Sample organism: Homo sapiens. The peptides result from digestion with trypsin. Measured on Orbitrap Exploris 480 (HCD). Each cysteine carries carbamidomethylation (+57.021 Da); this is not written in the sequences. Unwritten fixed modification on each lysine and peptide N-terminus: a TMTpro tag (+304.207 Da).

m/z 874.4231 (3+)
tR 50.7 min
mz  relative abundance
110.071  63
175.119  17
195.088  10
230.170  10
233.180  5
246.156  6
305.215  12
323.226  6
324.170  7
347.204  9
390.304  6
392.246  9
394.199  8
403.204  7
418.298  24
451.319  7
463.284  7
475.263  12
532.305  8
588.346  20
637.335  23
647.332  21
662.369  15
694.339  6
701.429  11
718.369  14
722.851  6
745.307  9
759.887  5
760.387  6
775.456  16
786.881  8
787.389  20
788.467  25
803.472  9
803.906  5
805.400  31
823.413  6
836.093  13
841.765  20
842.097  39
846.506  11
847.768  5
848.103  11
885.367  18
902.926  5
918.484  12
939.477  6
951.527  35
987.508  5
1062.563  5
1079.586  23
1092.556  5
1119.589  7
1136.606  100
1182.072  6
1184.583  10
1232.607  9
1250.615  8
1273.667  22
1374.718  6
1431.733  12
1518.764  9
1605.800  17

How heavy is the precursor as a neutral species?
The m/z less the proton mass (1.00728), all multiplied by 3, is 2620.247 Da.

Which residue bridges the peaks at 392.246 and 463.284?
Gap 71.038: alanine (A), residue mass 71.037.

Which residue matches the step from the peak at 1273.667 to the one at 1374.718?
Here the gap is 101.051, a match for threonine (T) with its residue mass of 101.048.

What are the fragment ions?
immonium H = 110.071, y1 = 175.119, internal HG = 195.088, y2 = 246.156, whole tag = 305.215, y3 = 347.204, b1 = 392.246, b2 = 463.284, y4 = 475.263, b3-H3PO4 = 532.305, y5 = 588.346, y11^2 = 637.335, b4-H3PO4 = 647.332, b12-H3PO4^2 = 694.339, y6 = 701.429, b5-H3PO4 = 718.369, b13-H3PO4^2 = 722.851, b4 = 745.307, y14^2 = 759.887, y14^2 13C = 760.387, b14-H3PO4^2 = 786.881, y7 = 788.467, b6-H3PO4 = 805.400, precursor-H3PO4^3 = 841.765, precursor-H3PO4^3 13C = 842.097, b6-H2O = 885.367, b7-H3PO4 = 918.484, y8 = 951.527, y9-NH3 = 1062.563, y9 = 1079.586, b9-H3PO4 = 1092.556, y10-NH3 = 1119.589, y10 = 1136.606, b11-H3PO4 = 1250.615, y11 = 1273.667, y12 = 1374.718, y13 = 1431.733, y14 = 1518.764, y15 = 1605.800

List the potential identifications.
1. SAS[Phospho]DASISSGTHGQYSILQTAR [confident]

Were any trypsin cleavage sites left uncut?
None.

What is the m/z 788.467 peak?
What appears at m/z 788.467 is y7, namely the last 7 residues (SILQTAR), charge 1+.

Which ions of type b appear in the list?
b1, b2 and b4.